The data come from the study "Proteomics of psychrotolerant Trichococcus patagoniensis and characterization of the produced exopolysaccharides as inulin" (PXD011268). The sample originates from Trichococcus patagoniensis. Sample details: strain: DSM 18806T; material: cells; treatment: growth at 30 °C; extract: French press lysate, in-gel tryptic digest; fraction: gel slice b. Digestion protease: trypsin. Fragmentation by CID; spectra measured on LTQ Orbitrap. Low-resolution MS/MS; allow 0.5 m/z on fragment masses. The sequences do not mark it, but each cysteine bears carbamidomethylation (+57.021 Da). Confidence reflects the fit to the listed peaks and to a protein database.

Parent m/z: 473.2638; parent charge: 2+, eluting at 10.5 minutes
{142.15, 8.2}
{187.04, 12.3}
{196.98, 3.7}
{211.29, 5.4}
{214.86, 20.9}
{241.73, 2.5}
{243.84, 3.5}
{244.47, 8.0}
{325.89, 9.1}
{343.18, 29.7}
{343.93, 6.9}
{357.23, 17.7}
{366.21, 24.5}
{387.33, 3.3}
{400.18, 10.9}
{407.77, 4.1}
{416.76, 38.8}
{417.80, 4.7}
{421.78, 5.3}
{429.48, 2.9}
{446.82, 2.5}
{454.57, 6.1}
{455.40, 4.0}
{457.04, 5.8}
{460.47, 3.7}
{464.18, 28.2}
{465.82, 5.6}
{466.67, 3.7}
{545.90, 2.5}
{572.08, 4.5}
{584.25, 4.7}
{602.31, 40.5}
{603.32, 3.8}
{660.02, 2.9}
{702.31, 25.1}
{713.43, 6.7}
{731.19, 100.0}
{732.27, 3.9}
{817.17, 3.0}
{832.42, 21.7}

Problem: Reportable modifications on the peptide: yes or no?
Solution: No, none to report.

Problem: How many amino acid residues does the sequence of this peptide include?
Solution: 8 residues long.

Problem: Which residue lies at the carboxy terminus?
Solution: It is lysine (K).

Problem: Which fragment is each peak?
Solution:
400.18,y3
602.31,y5
731.19,y6
366.21,y6²⁺
832.42,y7
416.76,y7²⁺
214.86,b2
702.31,b6
584.25,y5-H2O
713.43,y6-H2O
357.23,y6-H2O²⁺
196.98,b2-H2O
325.89,b3-H2O
457.04,b4-H2O
187.04,a2
464.18,precursor-H2O²⁺
603.32,y5 13C
732.27,y6 13C

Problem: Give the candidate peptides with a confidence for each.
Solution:
* ITEMARPK (99%)

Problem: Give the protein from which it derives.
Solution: Catabolite control protein A (C8U37_109115, A0A2T5IKK2), residues 280 to 287.

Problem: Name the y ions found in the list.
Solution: y3, y5, y6 and y7.

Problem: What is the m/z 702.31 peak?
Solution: The peak at m/z 702.31 is b6: the first 6 residues (ITEMAR), charge 1+.